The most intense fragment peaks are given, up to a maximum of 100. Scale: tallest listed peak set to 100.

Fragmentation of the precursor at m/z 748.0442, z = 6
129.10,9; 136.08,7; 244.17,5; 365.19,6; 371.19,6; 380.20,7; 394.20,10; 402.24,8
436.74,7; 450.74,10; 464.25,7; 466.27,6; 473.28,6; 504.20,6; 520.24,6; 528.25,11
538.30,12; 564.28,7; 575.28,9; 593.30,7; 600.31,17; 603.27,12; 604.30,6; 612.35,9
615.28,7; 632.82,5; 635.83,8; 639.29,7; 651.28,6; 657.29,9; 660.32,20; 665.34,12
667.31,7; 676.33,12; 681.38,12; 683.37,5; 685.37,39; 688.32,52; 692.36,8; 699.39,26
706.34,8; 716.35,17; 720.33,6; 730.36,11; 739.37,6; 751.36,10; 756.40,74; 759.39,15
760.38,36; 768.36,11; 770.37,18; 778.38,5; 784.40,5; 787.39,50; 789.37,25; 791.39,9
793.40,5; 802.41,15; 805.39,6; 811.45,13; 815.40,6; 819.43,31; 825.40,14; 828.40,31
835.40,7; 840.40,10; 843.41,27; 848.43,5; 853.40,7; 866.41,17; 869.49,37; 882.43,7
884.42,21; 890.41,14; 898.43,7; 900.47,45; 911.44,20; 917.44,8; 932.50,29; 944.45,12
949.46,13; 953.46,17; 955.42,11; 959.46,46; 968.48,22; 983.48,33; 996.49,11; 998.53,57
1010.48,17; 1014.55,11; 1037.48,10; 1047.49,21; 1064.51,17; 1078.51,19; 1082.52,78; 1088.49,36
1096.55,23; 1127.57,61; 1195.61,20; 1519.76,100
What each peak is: 538.30 (y4) | 685.37 (y5) | 756.40 (y6) | 869.49 (y7) | 998.53 (y8) | 1127.57 (y9) | 564.28 (y9 2+) | 632.82 (y10 2+) | 676.33 (y11 2+) | 1519.76 (y13) | 760.38 (y13 2+) | 1010.48 (y17 2+) | 1082.52 (y19 2+) | 996.49 (y26 3+) | 688.32 (b6) | 787.39 (b7) | 394.20 (b7 2+) | 900.47 (b8) | 450.74 (b8 2+) | 600.31 (b11 2+) | 635.83 (b12 2+) | 739.37 (y6-NH3) | 751.36 (y13-H2O 2+) | 944.45 (y16-NH3 2+) | 770.37 (b7-NH3) | 683.37 (b13-H2O 2+) | 660.32 (a6) | 759.39 (a7) | 371.19 (int. LEGA) | 136.08 (immonium Y)
Top candidate: ALNDHHVLLEGALLKPNM[Oxidation]VTHGSDC[Carbamidomethyl]PKPASHEEIAFYTVR
Confidence in the match: 0.90
Modifications: oxidation on M18 and carbamidomethylation on C25
Elemental formula: C197H308N56O60S2
Calculated monoisotopic mass: 4482.2213 Da
Intensity explained: 48%
Cleavages seen: 17 of 39
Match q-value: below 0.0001
Protein: Fructose-bisphosphate aldolase 1 (ald-1, Q8I8I2)
Protein's organism: Toxoplasma gondii
Precursor neutral mass: 4482.222 Da
Order not shown by the fragments: A1-H6, L9-G11, K15-H21, G22-S23, D24-K27, P28-A29, Y37-R40
Further peaks fit a co-eluting peptide: HITIFSPDGNLYQVEYAM[Oxidation]K (3+), giving 528.25 (y4) | 612.35 (b5) | 657.29 (y5) | 699.39 (b6) | 884.42 (y7) | 968.48 (b9) | 1047.49 (y8) | 1195.61 (b11)

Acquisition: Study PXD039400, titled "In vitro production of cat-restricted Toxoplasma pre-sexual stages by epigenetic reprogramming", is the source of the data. Species in the dataset: Homo sapiens and Toxoplasma gondii RH. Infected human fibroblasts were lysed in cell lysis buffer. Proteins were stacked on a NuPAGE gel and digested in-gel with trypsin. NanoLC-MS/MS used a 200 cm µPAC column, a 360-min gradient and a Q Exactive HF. The sample: strain: RH AP2XII-1 mAID / AP2XI-2 mAID; material: infected human foreskin fibroblast cells; genotype: AP2XII-1 and AP2XI-2 conditional double knockdown (auxin-inducible degron); treatment: indole-3-acetic acid (AP2 depletion); time: 48 h; medium: DMEM with 10% fetal bovine serum. Digest: trypsin. The measurements were made on Q Exactive HF.